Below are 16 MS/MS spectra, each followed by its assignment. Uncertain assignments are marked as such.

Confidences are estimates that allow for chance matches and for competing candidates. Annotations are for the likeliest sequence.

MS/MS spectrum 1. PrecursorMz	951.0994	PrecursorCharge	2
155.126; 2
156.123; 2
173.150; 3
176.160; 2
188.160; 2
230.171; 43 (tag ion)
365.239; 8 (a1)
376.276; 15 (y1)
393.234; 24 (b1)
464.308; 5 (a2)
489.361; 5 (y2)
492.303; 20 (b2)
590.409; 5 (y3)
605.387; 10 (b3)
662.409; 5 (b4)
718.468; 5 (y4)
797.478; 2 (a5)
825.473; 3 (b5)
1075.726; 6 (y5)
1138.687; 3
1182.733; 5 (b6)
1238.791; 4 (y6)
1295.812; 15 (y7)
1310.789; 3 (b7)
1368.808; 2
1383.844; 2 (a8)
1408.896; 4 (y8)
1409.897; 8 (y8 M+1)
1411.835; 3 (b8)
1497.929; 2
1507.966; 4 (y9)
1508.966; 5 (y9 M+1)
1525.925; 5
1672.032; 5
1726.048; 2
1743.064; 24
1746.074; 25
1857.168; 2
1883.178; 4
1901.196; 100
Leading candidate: [+229.1629]-YVLGYK[+229.1629]QTLK[+229.1629] picked at isotope +1 (firm, 99%)

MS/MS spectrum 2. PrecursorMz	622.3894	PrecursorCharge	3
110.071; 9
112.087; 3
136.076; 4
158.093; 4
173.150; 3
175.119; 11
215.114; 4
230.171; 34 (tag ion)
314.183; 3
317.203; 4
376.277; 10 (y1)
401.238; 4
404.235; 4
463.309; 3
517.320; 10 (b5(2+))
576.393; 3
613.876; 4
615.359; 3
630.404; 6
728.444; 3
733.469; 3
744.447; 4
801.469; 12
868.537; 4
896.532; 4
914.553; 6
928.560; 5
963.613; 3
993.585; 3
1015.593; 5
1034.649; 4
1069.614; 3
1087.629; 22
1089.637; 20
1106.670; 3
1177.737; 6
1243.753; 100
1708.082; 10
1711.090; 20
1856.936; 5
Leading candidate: [+229.1629]-EK[+229.1629]VFAVLNEK[+229.1629] picked at isotope +1 (tentative, 45%); something else (tentative, 55%)

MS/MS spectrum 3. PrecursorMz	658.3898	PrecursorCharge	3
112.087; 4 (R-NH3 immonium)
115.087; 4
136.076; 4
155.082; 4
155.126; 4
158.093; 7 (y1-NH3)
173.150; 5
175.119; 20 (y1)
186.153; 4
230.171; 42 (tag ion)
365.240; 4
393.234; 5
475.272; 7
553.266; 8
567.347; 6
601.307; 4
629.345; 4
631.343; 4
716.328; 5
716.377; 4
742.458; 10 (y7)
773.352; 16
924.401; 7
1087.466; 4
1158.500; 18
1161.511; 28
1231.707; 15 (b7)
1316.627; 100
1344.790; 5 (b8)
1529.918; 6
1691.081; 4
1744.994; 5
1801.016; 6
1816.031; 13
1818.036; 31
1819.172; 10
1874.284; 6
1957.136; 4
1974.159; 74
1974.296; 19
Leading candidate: NTK[+229.1629]K[+229.1629]EGDLIAAQAR (tentative, 60%); something else (tentative, 40%)

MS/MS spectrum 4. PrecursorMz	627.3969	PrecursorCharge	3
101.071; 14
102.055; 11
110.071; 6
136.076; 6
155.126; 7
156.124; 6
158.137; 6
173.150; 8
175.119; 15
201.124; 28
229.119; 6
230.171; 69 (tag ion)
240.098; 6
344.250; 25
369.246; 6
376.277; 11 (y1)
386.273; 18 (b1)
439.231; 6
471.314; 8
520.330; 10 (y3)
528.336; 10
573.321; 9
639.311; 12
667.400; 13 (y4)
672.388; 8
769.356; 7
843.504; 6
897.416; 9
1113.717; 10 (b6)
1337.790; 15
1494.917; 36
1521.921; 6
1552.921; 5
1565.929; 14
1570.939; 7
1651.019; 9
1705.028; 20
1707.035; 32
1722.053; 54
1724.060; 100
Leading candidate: [+229.1629]-RPSSVK[+229.1629]VFSGK[+229.1629] picked at isotope +1 (good, 90%)

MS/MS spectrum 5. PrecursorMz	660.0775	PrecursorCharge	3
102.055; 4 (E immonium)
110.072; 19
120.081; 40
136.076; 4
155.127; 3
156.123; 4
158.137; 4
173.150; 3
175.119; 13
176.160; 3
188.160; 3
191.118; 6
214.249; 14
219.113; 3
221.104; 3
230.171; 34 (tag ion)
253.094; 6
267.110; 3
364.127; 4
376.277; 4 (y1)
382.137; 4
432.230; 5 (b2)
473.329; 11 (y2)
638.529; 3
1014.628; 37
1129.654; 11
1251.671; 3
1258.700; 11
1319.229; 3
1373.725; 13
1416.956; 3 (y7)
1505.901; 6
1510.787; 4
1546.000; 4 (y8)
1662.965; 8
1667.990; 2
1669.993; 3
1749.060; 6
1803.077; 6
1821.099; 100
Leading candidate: [+229.1629]-SDESAAK[+229.1629]K[+229.1629]PK[+229.1629] picked at isotope +1 (fair, 70%); something else (speculative, 30%)

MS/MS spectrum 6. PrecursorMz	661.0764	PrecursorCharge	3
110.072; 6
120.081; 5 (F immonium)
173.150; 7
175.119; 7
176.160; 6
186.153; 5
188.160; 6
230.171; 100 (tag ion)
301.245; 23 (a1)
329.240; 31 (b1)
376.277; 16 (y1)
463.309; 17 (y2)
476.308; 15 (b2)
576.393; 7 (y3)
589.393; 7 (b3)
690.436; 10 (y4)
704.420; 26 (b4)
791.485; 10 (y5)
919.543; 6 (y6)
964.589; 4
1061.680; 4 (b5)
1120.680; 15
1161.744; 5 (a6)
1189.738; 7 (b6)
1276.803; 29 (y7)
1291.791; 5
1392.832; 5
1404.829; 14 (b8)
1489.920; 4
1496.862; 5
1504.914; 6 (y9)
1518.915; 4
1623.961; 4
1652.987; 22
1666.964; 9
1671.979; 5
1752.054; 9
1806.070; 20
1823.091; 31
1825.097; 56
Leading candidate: [+229.1629]-VFIDK[+229.1629]QTNLSK[+229.1629] picked at isotope +1 (firm, 99%)

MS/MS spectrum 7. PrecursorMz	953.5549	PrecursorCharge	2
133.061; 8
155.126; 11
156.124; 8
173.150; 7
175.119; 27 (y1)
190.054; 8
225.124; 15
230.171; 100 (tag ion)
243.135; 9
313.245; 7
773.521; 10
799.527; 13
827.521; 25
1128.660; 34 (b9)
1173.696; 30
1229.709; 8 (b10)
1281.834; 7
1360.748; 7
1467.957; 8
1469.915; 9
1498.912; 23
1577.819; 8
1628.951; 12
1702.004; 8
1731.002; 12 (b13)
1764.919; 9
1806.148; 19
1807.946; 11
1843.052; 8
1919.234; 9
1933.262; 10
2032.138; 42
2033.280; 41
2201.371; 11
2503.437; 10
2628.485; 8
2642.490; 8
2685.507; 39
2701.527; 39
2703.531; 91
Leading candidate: [+229.1629]-QILDSAASLTGSK[+229.1629]R picked at isotope +1 (speculative, 15%); [+229.1629]-IK[+229.1629]ETAQAMAQLSR picked at isotope +1 (speculative, 15%); something else (fair, 70%)

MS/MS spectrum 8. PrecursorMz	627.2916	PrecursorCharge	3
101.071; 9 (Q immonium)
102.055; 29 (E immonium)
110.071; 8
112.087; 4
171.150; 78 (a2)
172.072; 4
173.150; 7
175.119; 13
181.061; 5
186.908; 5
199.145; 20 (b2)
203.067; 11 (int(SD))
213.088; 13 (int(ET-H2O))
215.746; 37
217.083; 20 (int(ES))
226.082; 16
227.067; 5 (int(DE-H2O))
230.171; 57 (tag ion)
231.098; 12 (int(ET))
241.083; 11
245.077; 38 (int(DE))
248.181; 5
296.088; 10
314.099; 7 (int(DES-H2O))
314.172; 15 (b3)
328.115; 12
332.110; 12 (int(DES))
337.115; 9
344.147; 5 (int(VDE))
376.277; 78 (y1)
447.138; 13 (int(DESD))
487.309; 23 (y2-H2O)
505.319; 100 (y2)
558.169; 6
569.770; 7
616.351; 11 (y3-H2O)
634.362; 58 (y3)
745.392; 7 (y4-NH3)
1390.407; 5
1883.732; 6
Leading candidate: VVDESDETENQEEK[+229.1629] (good, 90%)

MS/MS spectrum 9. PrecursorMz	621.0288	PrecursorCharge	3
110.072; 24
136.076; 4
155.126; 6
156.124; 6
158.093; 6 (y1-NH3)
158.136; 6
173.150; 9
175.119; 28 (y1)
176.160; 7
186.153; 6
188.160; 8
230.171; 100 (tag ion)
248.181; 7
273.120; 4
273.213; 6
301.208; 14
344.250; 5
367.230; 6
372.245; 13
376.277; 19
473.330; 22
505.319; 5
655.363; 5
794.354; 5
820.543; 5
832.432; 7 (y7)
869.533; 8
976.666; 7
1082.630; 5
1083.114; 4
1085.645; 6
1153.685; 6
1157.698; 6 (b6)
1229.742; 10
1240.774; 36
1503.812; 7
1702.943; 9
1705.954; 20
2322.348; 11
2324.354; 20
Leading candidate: [+229.1629]-LK[+229.1629]AEQEALESQR picked at isotope +1 (speculative, 35%); something else (fair, 65%)

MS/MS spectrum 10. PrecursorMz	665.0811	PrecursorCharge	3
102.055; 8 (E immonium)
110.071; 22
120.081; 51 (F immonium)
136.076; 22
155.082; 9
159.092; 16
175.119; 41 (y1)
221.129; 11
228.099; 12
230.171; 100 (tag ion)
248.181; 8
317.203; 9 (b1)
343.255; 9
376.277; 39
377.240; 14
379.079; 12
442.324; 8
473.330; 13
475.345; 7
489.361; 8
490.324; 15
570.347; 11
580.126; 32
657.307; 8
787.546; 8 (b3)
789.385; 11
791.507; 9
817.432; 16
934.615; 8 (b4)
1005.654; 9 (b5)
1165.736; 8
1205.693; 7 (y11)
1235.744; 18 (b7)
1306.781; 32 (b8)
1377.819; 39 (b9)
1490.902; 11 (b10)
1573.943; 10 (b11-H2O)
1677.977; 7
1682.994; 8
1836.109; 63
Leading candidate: [+229.1629]-SLK[+229.1629]FATEAAITILR picked at isotope +1 (firm, 99%)

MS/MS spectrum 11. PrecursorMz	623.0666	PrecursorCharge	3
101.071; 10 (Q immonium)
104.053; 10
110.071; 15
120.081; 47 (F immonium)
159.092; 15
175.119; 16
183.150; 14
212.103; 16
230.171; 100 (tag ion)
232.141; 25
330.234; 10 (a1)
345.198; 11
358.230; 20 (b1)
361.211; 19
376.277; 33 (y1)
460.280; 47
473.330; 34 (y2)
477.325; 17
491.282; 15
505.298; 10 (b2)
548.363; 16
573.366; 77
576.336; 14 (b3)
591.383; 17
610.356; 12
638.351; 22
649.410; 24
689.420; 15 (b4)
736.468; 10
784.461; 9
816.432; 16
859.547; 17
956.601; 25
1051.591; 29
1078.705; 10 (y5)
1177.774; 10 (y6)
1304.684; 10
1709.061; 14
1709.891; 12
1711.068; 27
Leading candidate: [+229.1629]-QFAIVFK[+229.1629]TPK[+229.1629] picked at isotope +1 (firm, 99%)

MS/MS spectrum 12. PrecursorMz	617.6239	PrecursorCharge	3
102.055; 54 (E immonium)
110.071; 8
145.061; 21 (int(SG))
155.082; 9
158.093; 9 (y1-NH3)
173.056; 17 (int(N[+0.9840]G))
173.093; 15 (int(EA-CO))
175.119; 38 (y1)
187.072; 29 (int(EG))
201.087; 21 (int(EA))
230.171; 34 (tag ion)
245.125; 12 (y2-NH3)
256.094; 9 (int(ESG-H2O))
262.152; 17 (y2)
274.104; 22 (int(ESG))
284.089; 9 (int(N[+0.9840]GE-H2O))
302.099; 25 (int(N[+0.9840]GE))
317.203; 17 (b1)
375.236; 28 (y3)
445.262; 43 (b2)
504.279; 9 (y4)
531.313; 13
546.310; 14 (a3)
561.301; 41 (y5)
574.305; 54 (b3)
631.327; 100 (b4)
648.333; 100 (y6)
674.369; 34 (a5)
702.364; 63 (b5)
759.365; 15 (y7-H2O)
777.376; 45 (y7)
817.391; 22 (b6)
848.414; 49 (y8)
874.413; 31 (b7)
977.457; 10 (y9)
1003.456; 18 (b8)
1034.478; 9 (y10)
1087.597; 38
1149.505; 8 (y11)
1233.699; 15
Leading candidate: [+229.1629]-SQEGAN[+0.9840]GEAESGELSR (firm, 99%)

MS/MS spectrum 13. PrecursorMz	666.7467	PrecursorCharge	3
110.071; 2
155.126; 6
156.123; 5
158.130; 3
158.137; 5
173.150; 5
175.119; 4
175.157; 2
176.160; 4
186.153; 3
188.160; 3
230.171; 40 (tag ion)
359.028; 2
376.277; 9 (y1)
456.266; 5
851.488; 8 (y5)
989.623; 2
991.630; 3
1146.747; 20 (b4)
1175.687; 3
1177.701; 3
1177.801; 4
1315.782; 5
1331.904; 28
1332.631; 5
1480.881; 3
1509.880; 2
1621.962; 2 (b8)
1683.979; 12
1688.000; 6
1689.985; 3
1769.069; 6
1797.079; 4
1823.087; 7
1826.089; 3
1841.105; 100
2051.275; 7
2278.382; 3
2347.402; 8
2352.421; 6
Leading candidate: [+229.1629]-SK[+229.1629]K[+229.1629]DTTC[+57.0215]IK[+229.1629] picked at isotope +1 (speculative, 30%); something else (fair, 70%)

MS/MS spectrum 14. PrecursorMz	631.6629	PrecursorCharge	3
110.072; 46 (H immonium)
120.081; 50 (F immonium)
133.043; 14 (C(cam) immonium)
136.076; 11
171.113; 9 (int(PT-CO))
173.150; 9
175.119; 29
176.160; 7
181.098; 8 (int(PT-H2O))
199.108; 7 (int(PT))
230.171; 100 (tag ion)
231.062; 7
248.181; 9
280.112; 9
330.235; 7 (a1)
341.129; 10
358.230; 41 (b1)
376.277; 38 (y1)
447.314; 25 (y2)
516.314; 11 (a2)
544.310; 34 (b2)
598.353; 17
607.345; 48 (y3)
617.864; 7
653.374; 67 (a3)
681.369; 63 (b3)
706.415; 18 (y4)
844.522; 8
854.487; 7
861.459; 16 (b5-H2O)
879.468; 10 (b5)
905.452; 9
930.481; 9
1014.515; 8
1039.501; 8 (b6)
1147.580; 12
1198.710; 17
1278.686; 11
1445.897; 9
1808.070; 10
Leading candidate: [+229.1629]-QWHPTC[+57.0215]FVC[+57.0215]AK[+229.1629] picked at isotope +1 (firm, 99%)

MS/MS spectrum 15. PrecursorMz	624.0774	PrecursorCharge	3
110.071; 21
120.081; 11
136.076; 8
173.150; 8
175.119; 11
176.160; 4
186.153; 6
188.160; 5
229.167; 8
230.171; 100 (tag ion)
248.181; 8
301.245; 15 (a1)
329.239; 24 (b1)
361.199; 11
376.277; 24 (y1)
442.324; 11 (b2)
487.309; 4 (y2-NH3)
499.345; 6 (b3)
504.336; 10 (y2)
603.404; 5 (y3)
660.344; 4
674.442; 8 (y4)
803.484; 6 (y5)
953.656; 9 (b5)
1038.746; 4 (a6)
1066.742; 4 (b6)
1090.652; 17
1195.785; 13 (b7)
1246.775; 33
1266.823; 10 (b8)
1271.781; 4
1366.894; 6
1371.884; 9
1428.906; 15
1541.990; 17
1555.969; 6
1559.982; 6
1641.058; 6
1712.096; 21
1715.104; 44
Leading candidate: [+229.1629]-VLGPK[+229.1629]IEAVQK[+229.1629] picked at isotope +1 (firm, 99%)

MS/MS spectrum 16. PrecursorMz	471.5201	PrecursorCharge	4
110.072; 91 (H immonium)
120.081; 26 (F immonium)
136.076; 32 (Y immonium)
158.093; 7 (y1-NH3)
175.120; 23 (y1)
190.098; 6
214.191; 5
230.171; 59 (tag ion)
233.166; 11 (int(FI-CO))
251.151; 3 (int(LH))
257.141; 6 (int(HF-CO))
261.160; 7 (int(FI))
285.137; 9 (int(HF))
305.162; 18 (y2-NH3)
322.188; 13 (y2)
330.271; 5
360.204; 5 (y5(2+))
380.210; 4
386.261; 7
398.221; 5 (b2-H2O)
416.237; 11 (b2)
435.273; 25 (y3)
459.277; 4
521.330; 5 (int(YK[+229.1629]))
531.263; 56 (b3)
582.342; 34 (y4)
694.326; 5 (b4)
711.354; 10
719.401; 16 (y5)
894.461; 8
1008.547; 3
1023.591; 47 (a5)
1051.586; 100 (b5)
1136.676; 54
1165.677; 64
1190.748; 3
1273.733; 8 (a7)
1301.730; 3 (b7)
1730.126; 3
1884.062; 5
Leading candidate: [+229.1629]-GEDYK[+229.1629]LHFIFR (firm, 99%)

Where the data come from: The sample is from Homo sapiens. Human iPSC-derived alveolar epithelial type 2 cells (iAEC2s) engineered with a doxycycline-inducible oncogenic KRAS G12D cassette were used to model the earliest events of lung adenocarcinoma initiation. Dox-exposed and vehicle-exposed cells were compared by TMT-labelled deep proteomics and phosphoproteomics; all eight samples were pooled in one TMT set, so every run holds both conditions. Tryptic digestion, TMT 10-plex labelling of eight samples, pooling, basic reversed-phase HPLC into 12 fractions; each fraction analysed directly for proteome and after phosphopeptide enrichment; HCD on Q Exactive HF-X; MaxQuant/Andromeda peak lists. The protease used was trypsin. What were the spectra measured on? Q Exactive HF-X. Charge deconvolution was applied to those fragments whose charge was readable.